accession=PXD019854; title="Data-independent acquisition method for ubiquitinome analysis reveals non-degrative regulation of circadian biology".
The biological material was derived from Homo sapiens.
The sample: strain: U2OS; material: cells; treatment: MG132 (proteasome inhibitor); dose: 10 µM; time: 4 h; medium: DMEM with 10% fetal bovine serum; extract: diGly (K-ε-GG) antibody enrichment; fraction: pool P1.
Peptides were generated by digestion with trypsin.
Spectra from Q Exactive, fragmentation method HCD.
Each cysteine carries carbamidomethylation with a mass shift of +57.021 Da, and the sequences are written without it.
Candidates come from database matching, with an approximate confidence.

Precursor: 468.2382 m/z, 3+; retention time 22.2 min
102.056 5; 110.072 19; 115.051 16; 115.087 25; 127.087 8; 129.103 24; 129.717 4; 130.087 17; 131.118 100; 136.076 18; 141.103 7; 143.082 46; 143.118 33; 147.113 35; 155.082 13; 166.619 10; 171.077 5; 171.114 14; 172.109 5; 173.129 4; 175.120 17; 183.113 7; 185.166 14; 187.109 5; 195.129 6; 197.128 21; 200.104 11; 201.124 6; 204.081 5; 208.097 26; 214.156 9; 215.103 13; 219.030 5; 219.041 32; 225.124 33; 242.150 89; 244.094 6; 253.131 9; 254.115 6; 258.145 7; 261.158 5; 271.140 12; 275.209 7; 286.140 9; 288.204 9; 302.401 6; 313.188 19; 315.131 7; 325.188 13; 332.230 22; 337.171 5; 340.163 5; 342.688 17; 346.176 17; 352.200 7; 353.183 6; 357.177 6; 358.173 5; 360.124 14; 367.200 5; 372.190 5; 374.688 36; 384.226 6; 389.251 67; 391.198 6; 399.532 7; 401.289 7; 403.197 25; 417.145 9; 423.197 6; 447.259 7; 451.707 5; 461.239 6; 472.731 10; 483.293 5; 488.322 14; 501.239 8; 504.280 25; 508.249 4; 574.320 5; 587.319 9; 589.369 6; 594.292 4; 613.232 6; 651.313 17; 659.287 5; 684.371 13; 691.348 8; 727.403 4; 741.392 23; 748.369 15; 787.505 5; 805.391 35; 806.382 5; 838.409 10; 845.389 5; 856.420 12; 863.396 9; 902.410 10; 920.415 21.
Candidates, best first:
#1 LQAAVDGPM(+15.99)DK(+114.04)K | 0.99
Molecular formula: C58H99N17O21S | Precursor mass error: +0.4 ppm | Intensity explained: 45% | Bond coverage: 10 of 11 | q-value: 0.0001 | Protein match: B-cell receptor-associated protein 31 (BCAP31, P51572) | Location: 233-244 | Measured neutral mass: 1401.693 Da | Order taken from the database: L1-Q2
Fragment assignments:
129.103  y(1)-H2O
130.087  y(1)-NH3
147.113  y(1)
195.129  y(2)(2+)
214.156  a(2)
225.124  b(2)-NH3
242.150  b(2)
271.140  int. QAA
286.140  int. AVD
313.188  b(3)
342.688  y(5)-CH4SO(2+)
357.177  int. AAVD
360.124  int. PM(+15.99)D
367.200  b(4)-NH3
374.688  y(5)(2+)
384.226  b(4)
389.251  y(2)
403.197  y(6)(2+)
417.145  int. DGPM(+15.99)
451.707  y(7)-H2O(2+)
483.293  b(5)
501.239  y(8)-H2O(2+)
504.280  y(3)
587.319  y(4)-CH4SO
651.313  y(4)
684.371  y(5)-CH4SO
741.392  y(6)-CH4SO
748.369  y(5)
805.391  y(6)
856.420  y(7)-CH4SO
902.410  y(7)-H2O
920.415  y(7)